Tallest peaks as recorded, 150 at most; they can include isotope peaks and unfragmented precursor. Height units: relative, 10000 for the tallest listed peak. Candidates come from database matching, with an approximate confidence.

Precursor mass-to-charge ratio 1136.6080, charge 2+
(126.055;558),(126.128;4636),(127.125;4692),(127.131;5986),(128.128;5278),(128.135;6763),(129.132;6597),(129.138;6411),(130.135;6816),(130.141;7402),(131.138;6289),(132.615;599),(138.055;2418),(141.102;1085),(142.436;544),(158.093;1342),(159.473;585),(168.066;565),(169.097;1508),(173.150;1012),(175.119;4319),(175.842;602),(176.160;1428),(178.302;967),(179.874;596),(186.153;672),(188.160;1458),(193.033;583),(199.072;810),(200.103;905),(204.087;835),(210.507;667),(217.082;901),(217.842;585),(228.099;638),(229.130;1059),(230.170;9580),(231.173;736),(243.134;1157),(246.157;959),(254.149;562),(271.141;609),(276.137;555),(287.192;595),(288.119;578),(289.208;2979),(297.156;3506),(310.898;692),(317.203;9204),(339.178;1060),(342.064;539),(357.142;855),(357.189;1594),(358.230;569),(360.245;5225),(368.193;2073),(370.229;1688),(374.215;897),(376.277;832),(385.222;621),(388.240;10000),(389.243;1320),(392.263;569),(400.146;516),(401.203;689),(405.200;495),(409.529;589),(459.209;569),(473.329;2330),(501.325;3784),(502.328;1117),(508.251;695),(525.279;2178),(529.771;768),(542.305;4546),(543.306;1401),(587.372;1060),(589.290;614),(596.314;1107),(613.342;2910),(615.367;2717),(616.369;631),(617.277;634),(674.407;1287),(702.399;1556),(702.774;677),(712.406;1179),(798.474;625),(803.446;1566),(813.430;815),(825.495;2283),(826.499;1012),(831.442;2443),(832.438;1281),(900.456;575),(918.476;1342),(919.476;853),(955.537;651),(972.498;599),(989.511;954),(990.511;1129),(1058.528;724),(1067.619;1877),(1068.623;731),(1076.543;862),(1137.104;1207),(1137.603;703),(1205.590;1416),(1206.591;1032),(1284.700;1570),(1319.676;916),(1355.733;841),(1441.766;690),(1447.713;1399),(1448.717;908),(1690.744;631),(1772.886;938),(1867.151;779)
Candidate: (+229.16)-SALNSESASELELVAPAQAR 0.99
Mods: a TMT 6/10/11-plex tag on the N-terminus; Share of listed intensity explained: 83%; Species: Mus musculus; Observed mass: 2271.201 Da
Matched peaks: tag reporter (126.128), tag reporter (127.125), tag reporter (127.131), tag reporter (128.128), tag reporter (128.135), tag reporter (129.132), tag reporter (129.138), tag reporter (130.135), tag reporter (130.141), tag reporter (131.138), internal AP-CO (141.102), y(1)-NH3 (158.093), internal AP (169.097), y(1) (175.119), internal SE-H2O (199.072), internal AQ (200.103), internal SE (217.082), y(2)-NH3 (229.130), intact tag (230.170), intact tag isotope (231.173), internal EL (243.134), y(2) (246.157), internal AQA (271.141), internal ESA (288.119), a(1) (289.208), internal PAQ (297.156), b(1) (317.203), y(3)-NH3 (357.189), a(2) (360.245), internal APAQ (368.193), b(2)-H2O (370.229), y(3) (374.215), b(2) (388.240), b(2) isotope (389.243), internal ASEL (401.203), internal SELE (459.209), a(3) (473.329), b(3) (501.325), b(3) isotope (502.328), y(5)-NH3 (525.279), y(5) (542.305), y(5) isotope (543.306), a(4) (587.372), y(6)-NH3 (596.314), y(6) (613.342), b(4) (615.367), b(4) isotope (616.369), a(5) (674.407), b(5) (702.399), y(7) (712.406), a(6) (803.446), b(6)-H2O (813.430), y(8) (825.495), y(8) isotope (826.499), b(6) (831.442), b(6) isotope (832.438), b(7)-H2O (900.456), b(7) (918.476), b(7) isotope (919.476), b(8) (989.511), b(8) isotope (990.511), b(9)-H2O (1058.528), y(10) (1067.619), y(10) isotope (1068.623), b(9) (1076.543), b(10) (1205.590), b(10) isotope (1206.591), y(14) (1441.766), b(12) (1447.713), b(12) isotope (1448.717)

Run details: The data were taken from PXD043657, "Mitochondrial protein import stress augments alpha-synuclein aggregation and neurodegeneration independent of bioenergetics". The sample material stems from Mus musculus. Experimental condition: material: spinal cord, Triton X-100 insoluble fraction; extract: 0.5% Triton X-100 insoluble fraction. The sample was digested using trypsin. Run on Orbitrap Fusion Lumos.